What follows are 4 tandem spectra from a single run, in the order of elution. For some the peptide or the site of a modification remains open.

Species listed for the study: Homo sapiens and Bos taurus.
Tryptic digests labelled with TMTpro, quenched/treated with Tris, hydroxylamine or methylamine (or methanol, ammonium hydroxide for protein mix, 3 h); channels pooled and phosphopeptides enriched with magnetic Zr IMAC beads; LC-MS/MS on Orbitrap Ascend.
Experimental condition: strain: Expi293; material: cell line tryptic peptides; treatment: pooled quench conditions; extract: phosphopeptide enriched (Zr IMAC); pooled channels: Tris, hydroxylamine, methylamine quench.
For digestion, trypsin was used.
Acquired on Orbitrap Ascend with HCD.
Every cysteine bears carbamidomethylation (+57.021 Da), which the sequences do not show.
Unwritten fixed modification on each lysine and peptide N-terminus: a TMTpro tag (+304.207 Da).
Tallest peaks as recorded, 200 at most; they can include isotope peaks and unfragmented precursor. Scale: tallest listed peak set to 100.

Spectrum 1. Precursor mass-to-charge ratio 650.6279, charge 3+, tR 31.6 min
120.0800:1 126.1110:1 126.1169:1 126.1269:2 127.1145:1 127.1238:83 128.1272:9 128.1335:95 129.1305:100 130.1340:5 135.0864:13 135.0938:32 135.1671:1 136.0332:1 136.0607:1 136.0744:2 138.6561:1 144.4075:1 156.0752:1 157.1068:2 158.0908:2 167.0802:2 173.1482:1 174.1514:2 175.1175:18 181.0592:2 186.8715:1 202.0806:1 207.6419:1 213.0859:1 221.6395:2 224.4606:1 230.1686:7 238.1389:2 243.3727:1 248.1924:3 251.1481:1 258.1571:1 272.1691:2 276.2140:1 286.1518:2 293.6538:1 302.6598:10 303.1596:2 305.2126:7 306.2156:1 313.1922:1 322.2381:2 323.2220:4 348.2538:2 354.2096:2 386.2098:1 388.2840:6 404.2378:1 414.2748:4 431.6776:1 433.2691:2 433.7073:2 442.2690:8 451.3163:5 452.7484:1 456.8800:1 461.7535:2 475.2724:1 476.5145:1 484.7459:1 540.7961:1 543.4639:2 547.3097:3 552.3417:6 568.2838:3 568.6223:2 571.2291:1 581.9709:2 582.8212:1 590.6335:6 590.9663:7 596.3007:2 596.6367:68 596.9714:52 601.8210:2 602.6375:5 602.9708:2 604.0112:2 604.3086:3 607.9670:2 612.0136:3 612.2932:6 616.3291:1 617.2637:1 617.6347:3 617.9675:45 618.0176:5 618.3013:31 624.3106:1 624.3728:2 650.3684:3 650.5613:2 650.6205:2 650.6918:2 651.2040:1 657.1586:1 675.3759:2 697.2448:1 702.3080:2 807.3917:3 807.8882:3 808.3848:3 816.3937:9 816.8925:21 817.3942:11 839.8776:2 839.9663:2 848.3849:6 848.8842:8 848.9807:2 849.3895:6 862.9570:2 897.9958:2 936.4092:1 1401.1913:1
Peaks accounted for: 175.1175 y1+ +R, 475.2724 y4+ +SGR, 238.1389 y4++, 604.3086 y5+ +E, 302.6598 y5++, 433.7073 y7++ +FD, 442.2690 b1+ +H, 221.6395 b1++, 157.1068 y1-H2O+, 158.0908 y1-NH3+, 293.6538 y5-H2O++, 702.3080 y6-NH3+, 848.3849 y7-H2O+, 936.4092 y8-NH3+, 624.3728 b3-H3PO4+, 386.2098 b4-H3PO4++, 414.2748 a1+, 617.9675 precursor-H3PO4+++, 120.0800 imm F, 305.2126 tag ion, 126.1169 tag reporter, 126.1269 tag reporter, 127.1238 tag reporter, 128.1272 tag reporter, 128.1335 tag reporter, 129.1305 tag reporter, 130.1340 tag reporter, 303.1596 y5++ M+1, 306.2156 tag ion M+1, 618.3013 precursor-H3PO4+++ M+1, 849.3895 y7-H2O+ M+1
Best hit: HLS[Phospho]M[Oxidation]QSFDESGRR (50%); HIS[Phospho]M[Oxidation]QSFDESGRR (50%)
Mass alone cannot separate the I and L versions.

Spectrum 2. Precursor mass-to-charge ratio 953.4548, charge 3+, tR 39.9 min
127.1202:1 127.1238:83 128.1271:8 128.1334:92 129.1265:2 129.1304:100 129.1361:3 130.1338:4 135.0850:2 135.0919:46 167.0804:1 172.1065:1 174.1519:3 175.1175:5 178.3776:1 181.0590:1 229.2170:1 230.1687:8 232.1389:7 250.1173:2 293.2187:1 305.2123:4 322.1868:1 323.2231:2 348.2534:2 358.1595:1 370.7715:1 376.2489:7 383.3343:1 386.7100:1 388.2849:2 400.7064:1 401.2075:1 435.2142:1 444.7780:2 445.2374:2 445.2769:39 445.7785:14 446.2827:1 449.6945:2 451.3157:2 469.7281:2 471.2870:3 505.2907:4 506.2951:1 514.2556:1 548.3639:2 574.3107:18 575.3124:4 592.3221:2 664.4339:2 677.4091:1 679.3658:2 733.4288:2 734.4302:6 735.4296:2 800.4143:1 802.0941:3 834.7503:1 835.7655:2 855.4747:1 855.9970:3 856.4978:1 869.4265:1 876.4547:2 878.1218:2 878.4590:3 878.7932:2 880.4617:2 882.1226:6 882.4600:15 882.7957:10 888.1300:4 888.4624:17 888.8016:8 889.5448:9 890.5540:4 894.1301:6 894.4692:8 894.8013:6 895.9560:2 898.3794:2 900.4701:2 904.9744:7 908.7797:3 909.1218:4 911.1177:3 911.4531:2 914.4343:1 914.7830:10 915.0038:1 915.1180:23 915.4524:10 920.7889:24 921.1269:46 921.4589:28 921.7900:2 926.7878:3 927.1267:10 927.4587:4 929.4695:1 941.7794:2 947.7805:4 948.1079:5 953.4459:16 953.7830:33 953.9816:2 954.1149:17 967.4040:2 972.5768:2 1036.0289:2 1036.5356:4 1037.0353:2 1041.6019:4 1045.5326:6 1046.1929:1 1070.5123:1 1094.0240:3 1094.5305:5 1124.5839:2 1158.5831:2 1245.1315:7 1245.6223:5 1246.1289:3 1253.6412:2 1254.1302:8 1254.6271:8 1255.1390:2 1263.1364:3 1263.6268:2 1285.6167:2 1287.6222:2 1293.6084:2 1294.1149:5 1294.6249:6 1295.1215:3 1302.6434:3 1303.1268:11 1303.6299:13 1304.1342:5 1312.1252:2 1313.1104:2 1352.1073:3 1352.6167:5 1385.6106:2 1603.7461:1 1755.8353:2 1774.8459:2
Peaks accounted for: 175.1175 y1+ +R, 232.1389 y2+ +G, 664.4339 y3+ +K, 889.5448 y5+ +PQ, 445.2769 y5++, 1094.0240 y17++, 376.2489 b1+ +A, 505.2907 b2+ +E, 898.3794 b5+ +S[Phospho]PE, 1385.6106 b10+, 972.5768 y6-H3PO4+, 574.3107 b3-H3PO4+, 967.4040 b6-H2O+, 1158.5831 b9-H3PO4+, 1287.6222 b10-H3PO4+, 348.2534 a1+, 920.7889 precursor-H3PO4+++, 953.4459 precursor+++, 305.2123 tag ion, 127.1202 tag reporter, 127.1238 tag reporter, 128.1271 tag reporter, 128.1334 tag reporter, 129.1265 tag reporter, 129.1304 tag reporter, 129.1361 tag reporter, 130.1338 tag reporter, 445.7785 y5++ M+1, 446.2827 y5++ M+2, 506.2951 b2+ M+1, 575.3124 b3-H3PO4+ M+1, 890.5540 y5+ M+1, 921.1269 precursor-H3PO4+++ M+1, 921.4589 precursor-H3PO4+++ M+2, 921.7900 precursor-H3PO4+++ M+3, 953.7830 precursor+++ M+1, 954.1149 precursor+++ M+2, 1094.5305 y17++ M+1
Best hit: AES[Phospho]PESSAIESTQST[Phospho]PQKGR (65%); AES[Phospho]PESSAIESTQS[Phospho]TPQKGR (10%); AES[Phospho]PESSAIES[Phospho]TQSTPQKGR (10%)
Localization is not certain.
Source protein: Sister chromatid cohesion protein PDS5 homolog B (PDS5B, Q9NTI5)

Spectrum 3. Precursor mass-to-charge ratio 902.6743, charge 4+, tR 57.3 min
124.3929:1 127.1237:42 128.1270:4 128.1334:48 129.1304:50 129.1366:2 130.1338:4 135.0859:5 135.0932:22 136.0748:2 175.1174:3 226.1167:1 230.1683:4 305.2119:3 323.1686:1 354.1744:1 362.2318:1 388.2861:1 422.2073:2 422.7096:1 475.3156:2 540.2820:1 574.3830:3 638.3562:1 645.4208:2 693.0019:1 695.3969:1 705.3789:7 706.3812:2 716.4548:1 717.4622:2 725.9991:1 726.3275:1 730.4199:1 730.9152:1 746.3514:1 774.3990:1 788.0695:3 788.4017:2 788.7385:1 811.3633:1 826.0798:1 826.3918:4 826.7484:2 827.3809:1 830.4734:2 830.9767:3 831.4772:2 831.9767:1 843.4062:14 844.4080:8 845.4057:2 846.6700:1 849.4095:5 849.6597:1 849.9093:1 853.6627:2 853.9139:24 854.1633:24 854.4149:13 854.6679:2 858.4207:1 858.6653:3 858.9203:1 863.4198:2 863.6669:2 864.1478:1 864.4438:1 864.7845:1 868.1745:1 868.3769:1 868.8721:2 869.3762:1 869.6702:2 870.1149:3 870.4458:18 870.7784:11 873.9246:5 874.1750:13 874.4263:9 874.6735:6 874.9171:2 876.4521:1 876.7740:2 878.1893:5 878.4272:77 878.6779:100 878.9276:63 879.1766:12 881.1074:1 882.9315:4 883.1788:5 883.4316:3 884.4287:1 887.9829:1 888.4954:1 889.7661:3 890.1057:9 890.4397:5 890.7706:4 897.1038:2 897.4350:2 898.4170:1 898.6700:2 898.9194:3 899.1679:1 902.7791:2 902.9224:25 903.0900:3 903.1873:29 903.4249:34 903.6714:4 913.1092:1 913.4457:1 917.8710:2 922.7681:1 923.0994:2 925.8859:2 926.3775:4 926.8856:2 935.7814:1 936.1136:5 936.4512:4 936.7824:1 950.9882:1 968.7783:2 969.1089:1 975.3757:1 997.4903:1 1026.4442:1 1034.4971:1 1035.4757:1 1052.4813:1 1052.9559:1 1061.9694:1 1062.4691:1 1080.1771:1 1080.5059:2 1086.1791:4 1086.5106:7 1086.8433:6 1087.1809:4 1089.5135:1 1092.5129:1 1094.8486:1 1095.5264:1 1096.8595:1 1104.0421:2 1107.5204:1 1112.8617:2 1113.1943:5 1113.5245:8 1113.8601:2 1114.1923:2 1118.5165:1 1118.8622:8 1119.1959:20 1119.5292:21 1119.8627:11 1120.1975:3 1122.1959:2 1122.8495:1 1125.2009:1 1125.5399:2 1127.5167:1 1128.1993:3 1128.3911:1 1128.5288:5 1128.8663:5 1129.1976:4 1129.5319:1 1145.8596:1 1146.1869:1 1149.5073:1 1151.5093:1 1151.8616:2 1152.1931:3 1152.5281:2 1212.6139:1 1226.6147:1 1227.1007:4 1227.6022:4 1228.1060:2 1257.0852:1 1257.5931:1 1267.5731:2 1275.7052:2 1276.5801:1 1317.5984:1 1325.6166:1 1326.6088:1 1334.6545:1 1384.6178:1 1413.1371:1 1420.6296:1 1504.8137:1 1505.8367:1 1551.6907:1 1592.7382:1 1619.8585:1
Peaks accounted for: 175.1174 y1+ +R, 746.3514 y6+, 843.4062 y7+ +P, 422.2073 y7++, 1275.7052 y8+ +K, 638.3562 y8++, 730.4199 y10++ +AI, 830.4734 y12++ +SL, 887.9829 y13++ +D, 826.0798 y19+++, 705.3789 b3+ +RED, 774.3990 b4-H3PO4+, 1149.5073 b7-H3PO4+, 868.3769 b12-H3PO4++, 925.8859 b13-H3PO4++, 898.4170 precursor-NH3++++, 305.2119 tag ion, 127.1237 tag reporter, 128.1270 tag reporter, 128.1334 tag reporter, 129.1304 tag reporter, 129.1366 tag reporter, 130.1338 tag reporter, 422.7096 y7++ M+1, 706.3812 b3+ M+1, 730.9152 y10++ M+1, 830.9767 y12++ M+1, 831.4772 y12++ M+2, 831.9767 y12++ M+3, 844.4080 y7+ M+1, 845.4057 y7+ M+2, 868.8721 b12-H3PO4++ M+1, 869.3762 b12-H3PO4++ M+2, 898.6700 precursor-NH3++++ M+1, 898.9194 precursor-NH3++++ M+2, 899.1679 precursor-NH3++++ M+3
Best hit: REDS[Phospho]MEDRGEEDDSLAIKPPQQMSR (90%)
Calculated mass: 3606.6941 Da
Mass error: -7.2 ppm
Cleavages seen: 9 of 24

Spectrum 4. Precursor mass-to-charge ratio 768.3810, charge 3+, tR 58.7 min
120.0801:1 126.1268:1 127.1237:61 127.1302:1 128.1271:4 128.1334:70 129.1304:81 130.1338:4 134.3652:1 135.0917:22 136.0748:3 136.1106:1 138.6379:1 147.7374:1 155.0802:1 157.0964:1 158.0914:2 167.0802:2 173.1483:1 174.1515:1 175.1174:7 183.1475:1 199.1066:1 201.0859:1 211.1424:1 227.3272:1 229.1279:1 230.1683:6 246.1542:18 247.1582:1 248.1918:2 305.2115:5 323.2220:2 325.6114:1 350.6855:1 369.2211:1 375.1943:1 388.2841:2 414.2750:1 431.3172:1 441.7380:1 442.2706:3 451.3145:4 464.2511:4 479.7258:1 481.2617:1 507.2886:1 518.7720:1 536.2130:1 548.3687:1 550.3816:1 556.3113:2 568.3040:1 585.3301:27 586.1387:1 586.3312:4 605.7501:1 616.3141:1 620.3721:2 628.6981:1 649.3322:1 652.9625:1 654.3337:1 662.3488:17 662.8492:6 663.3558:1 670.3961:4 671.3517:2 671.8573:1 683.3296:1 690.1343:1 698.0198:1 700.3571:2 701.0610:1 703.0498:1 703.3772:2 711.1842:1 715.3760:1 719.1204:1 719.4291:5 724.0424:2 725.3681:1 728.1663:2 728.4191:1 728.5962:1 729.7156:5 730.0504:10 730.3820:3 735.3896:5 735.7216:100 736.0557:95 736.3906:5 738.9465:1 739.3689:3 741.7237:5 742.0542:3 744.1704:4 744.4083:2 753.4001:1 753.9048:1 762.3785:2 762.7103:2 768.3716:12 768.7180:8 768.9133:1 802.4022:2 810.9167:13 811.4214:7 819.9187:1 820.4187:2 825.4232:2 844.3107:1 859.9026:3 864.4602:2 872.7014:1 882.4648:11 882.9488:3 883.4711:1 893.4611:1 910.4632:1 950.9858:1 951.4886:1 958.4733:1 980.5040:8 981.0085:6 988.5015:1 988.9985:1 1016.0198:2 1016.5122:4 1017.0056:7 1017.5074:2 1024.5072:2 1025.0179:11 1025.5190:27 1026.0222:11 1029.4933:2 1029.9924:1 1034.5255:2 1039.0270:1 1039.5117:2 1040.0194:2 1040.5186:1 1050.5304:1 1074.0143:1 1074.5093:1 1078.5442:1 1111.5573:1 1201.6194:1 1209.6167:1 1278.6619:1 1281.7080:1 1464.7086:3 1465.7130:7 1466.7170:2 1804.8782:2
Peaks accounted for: 175.1174 y1+ +R, 246.1542 y2+ +A, 375.1943 y3+ +E, 585.3301 y5+ +PL, 464.2511 y8++ +ARD, 662.3488 y12++, 442.2706 b1+ +H, 556.3113 b2+ +N, 700.3571 b4+ +GS, 350.6855 b4++, 859.9026 b13++, 1029.4933 b16++ +PLE, 158.0914 y1-NH3+, 229.1279 y2-NH3+, 568.3040 y5-NH3+, 910.4632 y8-NH3+, 1039.5117 y9-NH3+, 1209.6167 y11-NH3+, 825.4232 y16-H3PO4++, 882.4648 b6-H3PO4+, 441.7380 b6-H3PO4++, 518.7720 b8-H3PO4++, 1278.6619 b10-H3PO4+, 753.4001 b12-H3PO4++, 810.9167 b13-H3PO4++, 980.5040 b16-H3PO4++, 1016.0198 b17-H3PO4++, 414.2750 a1+, 735.7216 precursor-H3PO4+++, 762.3785 precursor-H2O+++, 155.0802 int(PG), 183.1475 int(PL-CO), 201.0859 int(EA), 211.1424 int(PL), 305.2115 tag ion, 126.1268 tag reporter, 127.1237 tag reporter, 127.1302 tag reporter, 128.1271 tag reporter, 128.1334 tag reporter, 129.1304 tag reporter, 130.1338 tag reporter, 247.1582 y2+ M+1, 586.3312 y5+ M+1, 662.8492 y12++ M+1, 663.3558 y12++ M+2, 736.0557 precursor-H3PO4+++ M+1, 736.3906 precursor-H3PO4+++ M+2, 753.9048 b12-H3PO4++ M+1, 762.7103 precursor-H2O+++ M+1, 811.4214 b13-H3PO4++ M+1, 883.4711 b6-H3PO4+ M+1, 981.0085 b16-H3PO4++ M+1, 1029.9924 b16++ M+1, 1040.5186 y9-NH3+ M+1
Best hit: HNGSLS[Phospho]PGLEARDPLEAR (65%); HNGS[Phospho]LSPGLEARDPLEAR (30%)
Localization is not certain.
Source protein: 182 kDa tankyrase-1-binding protein (TNKS1BP1, Q9C0C2)